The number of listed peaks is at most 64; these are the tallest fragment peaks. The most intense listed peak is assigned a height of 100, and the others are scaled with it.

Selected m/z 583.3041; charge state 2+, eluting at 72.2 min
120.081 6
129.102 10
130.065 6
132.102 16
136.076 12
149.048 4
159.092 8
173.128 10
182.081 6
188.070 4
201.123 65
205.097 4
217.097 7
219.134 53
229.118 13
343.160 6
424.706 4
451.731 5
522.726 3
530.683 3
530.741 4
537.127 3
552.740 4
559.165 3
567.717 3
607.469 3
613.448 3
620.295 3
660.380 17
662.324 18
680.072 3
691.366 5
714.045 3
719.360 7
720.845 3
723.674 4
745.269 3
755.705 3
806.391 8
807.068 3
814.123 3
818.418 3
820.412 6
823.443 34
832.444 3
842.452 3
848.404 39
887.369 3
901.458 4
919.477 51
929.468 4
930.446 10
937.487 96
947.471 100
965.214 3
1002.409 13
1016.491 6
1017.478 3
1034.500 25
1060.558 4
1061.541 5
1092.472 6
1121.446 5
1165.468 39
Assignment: DLNYRWVSL
Confidence: 99%
Mods: none
Molecular formula: C54H80N14O15
Monoisotopic mass: 1164.5928 Da
Precursor error: +0.8 ppm
Bonds covered: 7 of 8
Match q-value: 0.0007
From protein: Beta-mannosidase (MANBA, O00462)
Location: 67-75
Order not shown by the fragments: D1-L2
Annotated peaks: 132.10: y1; 219.13: y2; 660.38: y5; 823.44: y6; 937.49: y7; 229.12: b2; 343.16: b3; 662.32: b5; 848.40: b6; 424.71: b6^2; 947.47: b7; 1034.50: b8; 919.48: y7-H2O; 929.47: b7-H2O; 930.45: b7-NH3; 1016.49: b8-H2O; 1017.48: b8-NH3; 201.12: a2; 820.41: a6; 620.30: NYRW internal; 136.08: imm Y; 159.09: imm W

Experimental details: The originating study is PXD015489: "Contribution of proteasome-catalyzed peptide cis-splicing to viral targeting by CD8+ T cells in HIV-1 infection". This one is from Homo sapiens. Conditions of this sample: strain: C8166; material: T cell line cells; treatment: uninfected; extract: HLA class I-bound peptides (W6/32 immunoprecipitation). These peptides were analyzed without prior protease digestion. The spectra were recorded on Orbitrap Fusion Lumos.